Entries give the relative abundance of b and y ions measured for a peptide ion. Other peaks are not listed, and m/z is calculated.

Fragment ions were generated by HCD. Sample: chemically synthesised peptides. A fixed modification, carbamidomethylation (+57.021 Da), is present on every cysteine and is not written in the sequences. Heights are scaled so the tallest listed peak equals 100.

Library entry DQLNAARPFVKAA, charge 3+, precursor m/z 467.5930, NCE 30
161.0921 27 y2
244.0928 100 b2
289.1870 26 y3
316.6920 8 y6^2
357.1768 7 b3
388.2554 4 y4
394.7425 18 y7^2
430.2610 25 y8^2
465.7796 34 y9^2
522.8011 80 y10^2
535.3239 22 y5
579.3431 76 y11^2
632.3766 12 y6
643.3724 5 y12^2
656.3621 3 b12^2
788.4777 3 y7
859.5148 6 y8
930.5519 8 y9
1044.5948 3 y10

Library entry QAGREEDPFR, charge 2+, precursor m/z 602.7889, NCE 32
175.1190 17 y1
413.2256 1 b4
419.2401 100 y3
534.2671 2 y4
663.3097 2 y5
671.3107 4 b6
786.3376 79 b7
792.3522 2 y6
1030.4589 2 b9

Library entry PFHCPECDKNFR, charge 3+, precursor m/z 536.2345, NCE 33
175.1190 18 y1
245.1284 16 b2
271.6126 4 b4^2
282.6663 9 y4^2
320.1390 1 b5^2
322.1874 11 y2
340.1797 4 y5^2
382.1874 20 b3
384.6603 8 b6^2
420.1951 16 y6^2
436.2303 31 y3
464.6757 1 b7^2
484.7164 6 y7^2
522.1891 2 b8^2
533.2427 71 y8^2
542.2180 14 b4
564.3253 31 y4
586.2366 1 b9^2
613.2581 100 y9^2
679.3522 21 y5
681.7875 65 y10^2
755.3217 25 y11^2
768.3134 4 b6
839.3829 25 y6
968.4254 8 y7
1043.3710 3 b8
1065.4781 69 y8
1225.5089 17 y9

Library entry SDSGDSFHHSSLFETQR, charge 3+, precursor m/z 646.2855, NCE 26
203.0663 37 b2
290.0983 7 b3
404.2252 7 y3
462.1467 3 b5
485.6861 3 b9^2
529.2021 3 b10^2
533.2678 10 y4
552.7753 6 y9^2
572.7181 7 b11^2
621.3047 12 y10^2
629.2602 6 b12^2
680.3362 19 y5
694.8389 6 y11^2
702.7944 3 b13^2
738.3549 22 y12^2
793.4203 4 y6
795.8684 13 y13^2
824.3792 40 y14^2
867.8951 100 y15^2
880.4523 9 y7
925.4086 12 y16^2
967.4843 7 y8
1104.5432 7 y9

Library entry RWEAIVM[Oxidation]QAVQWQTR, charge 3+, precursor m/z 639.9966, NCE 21
276.1666 7 y2
359.6852 6 y5^2
378.2136 6 b6^2
404.2252 7 y3
409.2194 7 y6^2
451.7313 18 b7^2
508.7672 6 y8^2
515.7606 28 b8^2
551.2791 100 b9^2
582.2849 18 y9^2
590.3045 41 y4
600.8134 18 b10^2
631.8192 7 y10^2
656.3515 34 b5
664.8427 15 b11^2
718.3631 55 y5
755.4199 34 b6
817.4315 63 y6
872.4354 7 b14^2
888.4686 15 y7
902.4553 14 b7
1016.5272 17 y8
1101.5510 8 b9
1200.6194 7 b10